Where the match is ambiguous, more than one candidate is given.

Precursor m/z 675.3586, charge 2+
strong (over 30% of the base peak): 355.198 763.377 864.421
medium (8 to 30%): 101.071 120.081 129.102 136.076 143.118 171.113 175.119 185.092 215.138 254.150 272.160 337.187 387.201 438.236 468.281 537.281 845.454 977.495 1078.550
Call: GLTTITPESFAGR
Posterior probability: 0.99
Close rivals: none close
Molecular formula: C59H96N16O20 | Monoisotopic mass: 1348.6987 Da | Mass error: +2.9 ppm | Measured neutral mass: 1348.703 Da
Interpreted peaks: [(120.081, "imm. F"), (143.118, "a(2)"), (171.113, "b(2)"), (175.119, "y(1)"), (215.138, "internal-LT"), (254.150, "b(3)-H2O"), (272.160, "b(3)"), (355.198, "b(4)-H2O"), (468.281, "b(5)-H2O"), (537.281, "y(5)"), (763.377, "y(7)"), (864.421, "y(8)"), (977.495, "y(9)"), (1078.550, "y(10)")]

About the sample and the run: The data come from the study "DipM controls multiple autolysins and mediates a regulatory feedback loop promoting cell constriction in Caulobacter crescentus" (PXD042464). The sample comes from Caulobacter vibrioides. The sample: strain: NA1000 derivative; material: cells; extract: anti-FLAG co-immunoprecipitation after formaldehyde crosslinking. Peptides were produced with trypsin as the protease. Instrument = Q Exactive Plus; fragmentation = HCD.